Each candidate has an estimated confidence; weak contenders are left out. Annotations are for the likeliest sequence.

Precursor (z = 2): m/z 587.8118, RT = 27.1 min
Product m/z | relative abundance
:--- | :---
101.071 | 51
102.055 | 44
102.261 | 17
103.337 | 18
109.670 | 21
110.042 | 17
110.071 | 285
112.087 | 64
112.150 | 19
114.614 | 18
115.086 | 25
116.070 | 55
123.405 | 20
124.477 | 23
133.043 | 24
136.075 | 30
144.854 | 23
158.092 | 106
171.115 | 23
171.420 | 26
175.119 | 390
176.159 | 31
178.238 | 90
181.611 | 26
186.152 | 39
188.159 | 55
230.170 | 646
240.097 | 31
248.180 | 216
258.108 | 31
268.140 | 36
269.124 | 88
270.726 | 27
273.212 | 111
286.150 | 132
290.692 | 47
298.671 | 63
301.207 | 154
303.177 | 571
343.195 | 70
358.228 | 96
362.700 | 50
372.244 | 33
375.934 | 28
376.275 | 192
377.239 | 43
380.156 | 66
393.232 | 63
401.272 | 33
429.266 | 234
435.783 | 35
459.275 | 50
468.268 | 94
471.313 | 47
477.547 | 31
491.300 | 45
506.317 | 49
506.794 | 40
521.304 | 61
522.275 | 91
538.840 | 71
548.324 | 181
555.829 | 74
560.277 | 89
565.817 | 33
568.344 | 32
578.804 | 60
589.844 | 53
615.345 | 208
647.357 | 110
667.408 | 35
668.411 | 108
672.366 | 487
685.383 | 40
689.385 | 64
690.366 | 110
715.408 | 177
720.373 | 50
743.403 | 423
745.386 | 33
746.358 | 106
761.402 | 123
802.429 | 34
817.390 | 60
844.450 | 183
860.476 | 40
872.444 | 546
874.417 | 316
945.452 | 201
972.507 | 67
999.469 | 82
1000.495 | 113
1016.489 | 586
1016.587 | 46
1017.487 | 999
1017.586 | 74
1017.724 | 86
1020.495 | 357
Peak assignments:
m/z 175.119: y1 +R
m/z 303.177: y2 +Q
m/z 560.277: y5 +GAE
m/z 746.358: y6 +W
m/z 817.390: y7 +A
m/z 874.417: y8 +G
m/z 301.207: b1 +[TMT6plex]-A
m/z 358.228: b2 +G
m/z 429.266: b3 +A
m/z 615.345: b4 +W
m/z 672.366: b5 +G
m/z 743.403: b6 +A
m/z 872.444: b7 +E
m/z 1000.495: b8 +Q
m/z 158.092: y1-17
m/z 286.150: y2-17
m/z 273.212: a1
m/z 401.272: a3
m/z 715.408: a6
m/z 844.450: a7
m/z 972.507: a8
m/z 578.804: precursor-18^2
m/z 240.097: int. GAE-18
m/z 258.108: int. GAE
m/z 101.071: Imm-Q
m/z 102.055: Imm-E
m/z 112.087: Imm-R-17
m/z 230.170: whole tag
Possible identities:
  [TMT6plex]-AGAWGAEQR (0.99)
PTMs: a TMT 6/10/11-plex tag on the N-terminus
Mass error: -0.3 ppm
Share of listed intensity explained: 48%
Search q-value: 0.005
Organism: Felis catus
Peptide ends: one end was not made by the enzyme
Order taken from the database: none

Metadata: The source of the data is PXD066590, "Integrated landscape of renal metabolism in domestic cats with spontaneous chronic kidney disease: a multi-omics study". The analysed material came from Felis catus. The proteins were cleaved with trypsin. For these measurements the instrument was Orbitrap Fusion Lumos.